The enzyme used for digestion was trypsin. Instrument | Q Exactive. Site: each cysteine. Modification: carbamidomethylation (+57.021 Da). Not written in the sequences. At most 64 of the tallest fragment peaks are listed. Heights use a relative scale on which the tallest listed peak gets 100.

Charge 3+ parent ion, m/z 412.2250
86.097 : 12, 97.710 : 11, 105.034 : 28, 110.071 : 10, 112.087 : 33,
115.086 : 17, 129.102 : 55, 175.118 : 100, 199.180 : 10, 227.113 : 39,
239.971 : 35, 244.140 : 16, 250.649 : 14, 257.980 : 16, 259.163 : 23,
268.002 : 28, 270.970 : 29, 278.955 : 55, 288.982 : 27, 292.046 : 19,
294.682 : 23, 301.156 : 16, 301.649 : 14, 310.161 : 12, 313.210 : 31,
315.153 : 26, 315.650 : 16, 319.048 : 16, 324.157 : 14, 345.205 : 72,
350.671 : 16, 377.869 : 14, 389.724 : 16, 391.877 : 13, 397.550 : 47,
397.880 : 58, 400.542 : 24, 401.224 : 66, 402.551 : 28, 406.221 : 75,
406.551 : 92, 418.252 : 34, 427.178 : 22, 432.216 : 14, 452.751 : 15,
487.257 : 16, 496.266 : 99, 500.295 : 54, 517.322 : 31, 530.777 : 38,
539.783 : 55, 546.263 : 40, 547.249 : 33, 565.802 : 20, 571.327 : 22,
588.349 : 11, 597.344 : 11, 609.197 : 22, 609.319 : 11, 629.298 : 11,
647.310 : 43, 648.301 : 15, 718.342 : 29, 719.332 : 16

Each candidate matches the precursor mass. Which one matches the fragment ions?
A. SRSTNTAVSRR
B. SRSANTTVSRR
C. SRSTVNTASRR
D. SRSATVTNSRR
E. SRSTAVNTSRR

A, that is, SRSTNTAVSRR.

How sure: firm, 99%
Peak identities: y1 (175.118) | y3 (418.252) | y4 (517.322) | y4++ (259.163) | y5++ (294.682) | y6++ (345.205) | y8++ (452.751) | y9++ (496.266) | b2 (244.140) | b4 (432.216) | b5 (546.263) | b6 (647.310) | b6++ (324.157) | b7 (718.342) | b10++ (530.777) | y2-H2O (313.210) | y3-NH3 (401.224) | y4-NH3 (500.295) | y4-NH3++ (250.649) | y5-NH3 (571.327) | y9-H2O++ (487.257) | y10-NH3++ (565.802) | b2-NH3 (227.113) | b6-H2O (629.298) | b6-H2O++ (315.153) | b7-H2O++ (350.671) | parent-H2O+++ (406.221) | parent-NH3+++ (406.551) | immonium R-NH3 (112.087)